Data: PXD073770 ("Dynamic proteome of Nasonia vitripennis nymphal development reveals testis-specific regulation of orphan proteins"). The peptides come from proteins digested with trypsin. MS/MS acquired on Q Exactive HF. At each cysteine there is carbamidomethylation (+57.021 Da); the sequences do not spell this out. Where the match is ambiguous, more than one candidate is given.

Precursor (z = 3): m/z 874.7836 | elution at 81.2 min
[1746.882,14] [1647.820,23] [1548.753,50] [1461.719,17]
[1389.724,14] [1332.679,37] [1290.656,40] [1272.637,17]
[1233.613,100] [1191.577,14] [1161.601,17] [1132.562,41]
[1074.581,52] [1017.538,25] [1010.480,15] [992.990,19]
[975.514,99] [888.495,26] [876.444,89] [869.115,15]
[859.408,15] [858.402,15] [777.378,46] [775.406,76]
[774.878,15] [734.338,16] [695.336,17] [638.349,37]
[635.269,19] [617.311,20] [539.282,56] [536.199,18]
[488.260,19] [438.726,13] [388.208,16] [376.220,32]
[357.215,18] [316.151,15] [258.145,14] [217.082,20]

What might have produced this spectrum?
  KIDYQEVVVSEVTDELHVYTQK	99%

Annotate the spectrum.
1233.613 → y10
975.514 → b8
876.444 → b7
775.406 → y6
539.282 → y4
1074.581 → b9
1548.753 → y13
777.378 → b6
1132.562 → y9
1290.656 → b11
1332.679 → y11
638.349 → y5
376.220 → y3
888.495 → y7
1017.538 → y8
1647.820 → y14
617.311 → y10^2+
217.082 → internal-SE
488.260 → b8^2+
992.990 → b17^2+
536.199 → internal-DYQE
357.215 → b3
1461.719 → y12
1272.637 → b11-18
388.208 → y6^2+
774.878 → y13^2+
316.151 → internal-VSE
258.145 → y2-17
1389.724 → b12
1746.882 → y15
438.726 → b7^2+

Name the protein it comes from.
Staphylococcal nuclease domain-containing protein 1 (A0A7M7H6T8), residues 675 to 696 (not unique: other genes encoding it, 1).